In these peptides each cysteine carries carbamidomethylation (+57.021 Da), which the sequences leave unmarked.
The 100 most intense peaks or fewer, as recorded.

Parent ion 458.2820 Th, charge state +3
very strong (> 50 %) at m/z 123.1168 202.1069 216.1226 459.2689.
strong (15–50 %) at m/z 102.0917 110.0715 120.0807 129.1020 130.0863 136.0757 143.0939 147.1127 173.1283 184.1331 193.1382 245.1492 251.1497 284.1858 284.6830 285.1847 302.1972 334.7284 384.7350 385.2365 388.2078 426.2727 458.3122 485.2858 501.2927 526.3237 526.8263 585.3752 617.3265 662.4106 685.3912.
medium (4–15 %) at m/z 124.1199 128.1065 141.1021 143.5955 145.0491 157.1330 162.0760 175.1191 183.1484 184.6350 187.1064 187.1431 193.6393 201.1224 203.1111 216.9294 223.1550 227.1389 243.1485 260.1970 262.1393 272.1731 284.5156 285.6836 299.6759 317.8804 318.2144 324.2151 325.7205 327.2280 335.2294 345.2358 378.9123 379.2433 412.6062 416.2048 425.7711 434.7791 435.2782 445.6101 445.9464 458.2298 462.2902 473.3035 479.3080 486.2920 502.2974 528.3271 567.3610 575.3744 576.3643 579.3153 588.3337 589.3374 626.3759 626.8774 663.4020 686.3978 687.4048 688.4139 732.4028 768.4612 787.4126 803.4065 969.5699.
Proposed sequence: LHHLPLSLTTLK
Posterior probability: 90%
Modifications: none; Formula: C64H109N17O16; Calculated monoisotopic mass: 1371.8238 Da; Error: +0.3 ppm; Matched intensity: 15%; Taxon: Mus musculus; Measured neutral mass: 1371.824 Da; Stretches of unproven order: L1-H2
Assigned peaks: imm(H) at 110.07 | y1-H2O at 129.10 | y1-NH3 at 130.09 | y1 at 147.11 | a2 at 223.16 | b2 at 251.15 | y2 at 260.20 | b5^2 at 299.68 | b3 at 388.21 | y4 at 462.29 | b4 at 501.29 | b4 iso1 at 502.30 | y5 at 575.37 | y6 at 662.41

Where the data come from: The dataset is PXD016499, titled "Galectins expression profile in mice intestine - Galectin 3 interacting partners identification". The biological material was derived from Mus musculus. The peptides come from proteins digested with trypsin. Fragmentation technique: HCD.